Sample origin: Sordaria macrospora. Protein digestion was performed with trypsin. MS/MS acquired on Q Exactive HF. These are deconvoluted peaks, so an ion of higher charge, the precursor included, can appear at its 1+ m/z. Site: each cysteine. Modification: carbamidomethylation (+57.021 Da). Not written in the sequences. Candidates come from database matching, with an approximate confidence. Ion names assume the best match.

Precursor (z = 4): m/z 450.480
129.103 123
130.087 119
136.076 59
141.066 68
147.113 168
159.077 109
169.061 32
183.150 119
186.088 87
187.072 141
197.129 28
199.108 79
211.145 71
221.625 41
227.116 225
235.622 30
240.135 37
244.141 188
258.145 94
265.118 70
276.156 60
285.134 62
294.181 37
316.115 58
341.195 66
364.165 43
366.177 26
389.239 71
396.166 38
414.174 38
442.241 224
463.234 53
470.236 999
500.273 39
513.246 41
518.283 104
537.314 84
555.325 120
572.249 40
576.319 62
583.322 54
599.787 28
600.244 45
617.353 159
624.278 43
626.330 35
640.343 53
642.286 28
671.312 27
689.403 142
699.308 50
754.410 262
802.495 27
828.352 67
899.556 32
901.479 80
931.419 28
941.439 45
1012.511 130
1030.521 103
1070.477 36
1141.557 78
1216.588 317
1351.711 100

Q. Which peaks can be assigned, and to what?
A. y1 at 147.11, y2 at 276.16, y3 at 389.24, y4 at 518.28, y5 at 617.35, y6 at 754.41, y7 at 901.48, y8 at 1030.52, y10 at 1216.59, b2 at 244.14, b3 at 341.20, b4 at 470.24, b4²⁺ at 235.62, b5 at 583.32, b6 at 640.34, y1-H2O at 129.10, y1-NH3 at 130.09, y2-H2O at 258.15, y4-H2O at 500.27, y7-H2O²⁺ at 442.24, y8-H2O at 1012.51, y9-H2O at 1141.56, y10-H2O²⁺ at 599.79, b2-NH3 at 227.12, a5 at 555.33, internal-GE-CO at 159.08, internal-GE-H2O at 169.06, internal-GE at 187.07, internal-FH at 285.13, internal-GEE at 316.12, internal-HVE at 366.18, internal-EFHV at 513.25

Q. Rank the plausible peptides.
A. SRPEIGEEFHVELEK 99%

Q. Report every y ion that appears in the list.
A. y1, y2, y3, y4, y5, y6, y7, y8 and y10.

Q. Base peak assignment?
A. At m/z 470.236 the ion is b4, which denotes the first 4 residues (SRPE), charge 1+.

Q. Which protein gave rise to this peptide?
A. Pyruvate carboxylase (SMACR_05967, A0A8S8ZUM7), residues 1009 to 1023.